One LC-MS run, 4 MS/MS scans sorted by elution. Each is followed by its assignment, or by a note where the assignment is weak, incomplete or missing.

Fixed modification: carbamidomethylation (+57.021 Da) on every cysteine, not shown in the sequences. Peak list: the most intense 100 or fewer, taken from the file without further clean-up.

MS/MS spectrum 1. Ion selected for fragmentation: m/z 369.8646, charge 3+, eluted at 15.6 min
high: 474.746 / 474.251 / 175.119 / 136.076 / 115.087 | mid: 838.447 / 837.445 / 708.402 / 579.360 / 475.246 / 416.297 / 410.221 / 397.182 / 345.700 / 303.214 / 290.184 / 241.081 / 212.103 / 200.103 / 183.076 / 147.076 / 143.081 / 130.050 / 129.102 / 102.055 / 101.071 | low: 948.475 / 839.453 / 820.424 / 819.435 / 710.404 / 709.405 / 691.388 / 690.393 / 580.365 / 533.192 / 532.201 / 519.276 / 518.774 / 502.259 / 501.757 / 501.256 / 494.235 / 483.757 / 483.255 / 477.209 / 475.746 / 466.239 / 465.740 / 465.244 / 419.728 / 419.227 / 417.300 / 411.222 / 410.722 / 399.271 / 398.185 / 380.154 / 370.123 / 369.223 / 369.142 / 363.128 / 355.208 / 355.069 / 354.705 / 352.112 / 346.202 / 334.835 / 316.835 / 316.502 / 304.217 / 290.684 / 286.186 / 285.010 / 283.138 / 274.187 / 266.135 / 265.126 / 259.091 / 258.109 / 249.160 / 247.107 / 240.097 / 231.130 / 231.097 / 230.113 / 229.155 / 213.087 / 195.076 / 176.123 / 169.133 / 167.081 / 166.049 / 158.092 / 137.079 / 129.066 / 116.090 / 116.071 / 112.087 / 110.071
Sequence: none found

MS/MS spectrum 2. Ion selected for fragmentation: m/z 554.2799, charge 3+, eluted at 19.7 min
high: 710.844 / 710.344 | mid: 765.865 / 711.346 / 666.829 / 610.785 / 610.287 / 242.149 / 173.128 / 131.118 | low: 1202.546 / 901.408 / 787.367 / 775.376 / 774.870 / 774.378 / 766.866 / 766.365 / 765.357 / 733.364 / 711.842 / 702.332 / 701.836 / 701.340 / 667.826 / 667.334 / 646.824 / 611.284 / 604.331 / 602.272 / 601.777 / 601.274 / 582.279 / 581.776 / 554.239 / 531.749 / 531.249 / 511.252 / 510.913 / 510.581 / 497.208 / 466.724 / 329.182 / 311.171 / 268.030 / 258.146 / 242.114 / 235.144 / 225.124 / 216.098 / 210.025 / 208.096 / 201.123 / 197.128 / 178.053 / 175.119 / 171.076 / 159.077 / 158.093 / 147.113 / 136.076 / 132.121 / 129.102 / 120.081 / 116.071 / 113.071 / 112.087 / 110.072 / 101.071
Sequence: LQSIGTE[Methyl]NTEENRR (confidence 80%); alternatively LQSIGTENTE[Methyl]ENRR (confidence 5%); alternatively LQSIGTENTEE[Methyl]NRR (confidence 5%)
Identified fragments for the first candidate: 101.071 -> imm(Q); 112.087 -> imm(R-NH3); 158.093 -> y1-NH3; 159.077 -> int. GT; 173.128 -> int. SI-CO; 175.119 -> y1; 201.123 -> int. SI; 216.098 -> int. QS; 225.124 -> b2-NH3; 242.149 -> b2; 258.146 -> int. SIG; 311.171 -> b3-H2O; 329.182 -> b3; 531.249 -> y8^2; 531.749 -> y8^2 iso1; 581.776 -> y9^2; 582.279 -> y9^2 iso1; 601.777 -> y10-NH3^2; 610.287 -> y10^2; 610.785 -> y10^2 iso1; 611.284 -> y10^2 iso2; 666.829 -> y11^2; 667.334 -> y11^2 iso1; 701.340 -> y12-H2O^2; 701.836 -> y12-H2O^2 iso1; 702.332 -> y12-H2O^2 iso2; 710.344 -> y12^2; 710.844 -> y12^2 iso1; 711.346 -> y12^2 iso2; 711.842 -> y12^2 iso3; 765.865 -> y13-NH3^2; 766.365 -> y13-NH3^2 iso1; 766.866 -> y13-NH3^2 iso2; 774.378 -> y13^2; 787.367 -> y6-NH3; 901.408 -> y7-NH3; 1202.546 -> y10-NH3

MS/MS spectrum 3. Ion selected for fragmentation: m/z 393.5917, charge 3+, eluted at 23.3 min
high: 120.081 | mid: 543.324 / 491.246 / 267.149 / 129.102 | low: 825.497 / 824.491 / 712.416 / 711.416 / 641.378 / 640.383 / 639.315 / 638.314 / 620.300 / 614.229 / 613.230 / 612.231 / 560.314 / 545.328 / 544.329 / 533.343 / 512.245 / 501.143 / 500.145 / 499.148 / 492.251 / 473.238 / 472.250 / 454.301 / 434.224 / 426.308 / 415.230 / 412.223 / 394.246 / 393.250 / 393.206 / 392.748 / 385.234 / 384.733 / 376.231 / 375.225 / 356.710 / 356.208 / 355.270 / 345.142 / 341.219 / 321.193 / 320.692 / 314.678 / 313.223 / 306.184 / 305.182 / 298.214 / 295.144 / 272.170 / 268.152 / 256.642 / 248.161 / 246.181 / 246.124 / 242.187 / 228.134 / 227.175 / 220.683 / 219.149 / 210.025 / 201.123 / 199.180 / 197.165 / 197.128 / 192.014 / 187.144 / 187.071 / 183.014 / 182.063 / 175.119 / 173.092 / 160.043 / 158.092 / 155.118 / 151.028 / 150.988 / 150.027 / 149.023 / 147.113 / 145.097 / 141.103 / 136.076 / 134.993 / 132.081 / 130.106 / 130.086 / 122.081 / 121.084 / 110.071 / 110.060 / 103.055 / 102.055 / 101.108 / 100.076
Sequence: IKIIAPPE[Methyl]RK (confidence 70%); alternatively IKIIAPPER[Methyl]K (confidence 15%); alternatively something unlisted (confidence 15%)
Identified fragments for the first candidate: 101.108 -> imm(K); 129.102 -> y1-H2O; 130.086 -> y1-NH3; 130.106 -> y1-H2O iso1; 147.113 -> y1; 242.187 -> b2; 272.170 -> y4^2; 320.692 -> y5^2; 321.193 -> y5^2 iso1; 355.270 -> b3; 356.208 -> y6^2; 533.343 -> y9^2; 543.324 -> y4; 544.329 -> y4 iso1; 545.328 -> y4 iso2; 640.383 -> y5; 711.416 -> y6; 712.416 -> y6 iso1; 824.491 -> y7; 825.497 -> y7 iso1

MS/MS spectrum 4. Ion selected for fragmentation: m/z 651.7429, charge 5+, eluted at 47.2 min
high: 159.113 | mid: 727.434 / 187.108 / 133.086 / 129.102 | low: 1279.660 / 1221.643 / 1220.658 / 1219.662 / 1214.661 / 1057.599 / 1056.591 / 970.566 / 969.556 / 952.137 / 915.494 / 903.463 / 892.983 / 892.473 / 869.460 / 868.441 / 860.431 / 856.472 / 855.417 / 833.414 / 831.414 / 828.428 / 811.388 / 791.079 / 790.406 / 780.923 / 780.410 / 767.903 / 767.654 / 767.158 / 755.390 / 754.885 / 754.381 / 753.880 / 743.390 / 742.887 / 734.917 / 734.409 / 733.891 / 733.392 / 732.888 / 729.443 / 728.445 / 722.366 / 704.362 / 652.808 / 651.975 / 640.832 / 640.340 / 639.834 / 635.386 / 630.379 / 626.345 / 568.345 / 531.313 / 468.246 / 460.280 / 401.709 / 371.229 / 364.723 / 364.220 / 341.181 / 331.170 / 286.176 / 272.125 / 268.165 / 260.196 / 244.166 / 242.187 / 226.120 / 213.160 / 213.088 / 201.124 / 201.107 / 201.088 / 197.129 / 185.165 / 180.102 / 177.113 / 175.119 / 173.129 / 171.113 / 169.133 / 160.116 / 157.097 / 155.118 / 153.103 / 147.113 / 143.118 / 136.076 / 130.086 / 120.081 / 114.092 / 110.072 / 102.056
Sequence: IQAPSADLEVQAGQVDLKLPEGHMPE[Methyl]VAGLK (confidence 40%); alternatively something unlisted (confidence 60%)
Identified fragments: 102.056 -> imm(E); 110.072 -> imm(H); 129.102 -> y1-H2O; 130.086 -> y1-NH3; 147.113 -> y1; 159.113 -> y3^2; 242.187 -> y2-H2O; 244.166 -> y5^2; 260.196 -> y2; 364.220 -> y7^2; 364.723 -> y7^2 iso1; 371.229 -> y4-NH3; 468.246 -> int. PE[Methyl]VAG; 630.379 -> y6; 639.834 -> y12^2; 640.340 -> y12^2 iso1; 727.434 -> y7; 915.494 -> y17-NH3^2; 1221.643 -> y23-NH3^2

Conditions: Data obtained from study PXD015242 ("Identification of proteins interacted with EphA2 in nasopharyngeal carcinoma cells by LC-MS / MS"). The sample derives from Homo sapiens. The study sought proteins that interact with the receptor tyrosine kinase EphA2 in nasopharyngeal carcinoma cells. EphA2 complexes were co-immunoprecipitated from 5-8F cell lysates, resolved by SDS-PAGE, and the whole lane was cut into bands of different molecular weight; each band was analysed by LC-MS/MS in three replicates. Experimental condition: strain: 5-8F nasopharyngeal carcinoma cell line; material: cell lysate; health: nasopharyngeal carcinoma; extract: anti-EphA2 co-immunoprecipitate, SDS-PAGE in-gel tryptic digest. Enzyme: trypsin. MS/MS on Q Exactive, fragmentation by HCD.